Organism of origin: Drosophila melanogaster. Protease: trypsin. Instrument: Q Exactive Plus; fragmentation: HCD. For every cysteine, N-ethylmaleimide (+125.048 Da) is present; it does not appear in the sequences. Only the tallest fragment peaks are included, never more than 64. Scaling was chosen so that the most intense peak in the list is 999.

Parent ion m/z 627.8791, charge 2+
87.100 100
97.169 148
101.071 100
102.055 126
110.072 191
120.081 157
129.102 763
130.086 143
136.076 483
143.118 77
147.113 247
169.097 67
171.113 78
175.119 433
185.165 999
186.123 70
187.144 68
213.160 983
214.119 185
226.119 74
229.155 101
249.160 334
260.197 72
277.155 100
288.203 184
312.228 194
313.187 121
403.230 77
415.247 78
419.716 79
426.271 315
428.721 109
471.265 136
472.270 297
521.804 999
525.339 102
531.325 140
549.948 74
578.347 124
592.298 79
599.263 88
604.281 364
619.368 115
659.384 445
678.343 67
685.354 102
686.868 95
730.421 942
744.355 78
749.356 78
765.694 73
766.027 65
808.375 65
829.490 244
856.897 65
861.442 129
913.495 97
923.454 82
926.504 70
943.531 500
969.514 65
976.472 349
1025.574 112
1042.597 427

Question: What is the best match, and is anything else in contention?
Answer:
1. VIVNVAGAKVER: 0.99

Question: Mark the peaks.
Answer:
102.055,immonium E
143.118,int. VA-CO
171.113,int. VA
175.119,y1
185.165,a2
186.123,int. VN-CO
213.160,b2
214.119,int. VN
312.228,b3
313.187,int. VNV
403.230,y3
415.247,y8^2
426.271,b4
472.270,y9^2
521.804,y10^2
525.339,b5
531.325,y4
578.347,y11^2
619.368,p-NH3^2
659.384,y6
730.421,y7
829.490,y8
926.504,y9-NH3
943.531,y9
1025.574,y10-NH3
1042.597,y10

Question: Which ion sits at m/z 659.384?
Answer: The ion y6 gives the peak at m/z 659.384; it corresponds to the last 6 residues (GAKVER), charge 1+.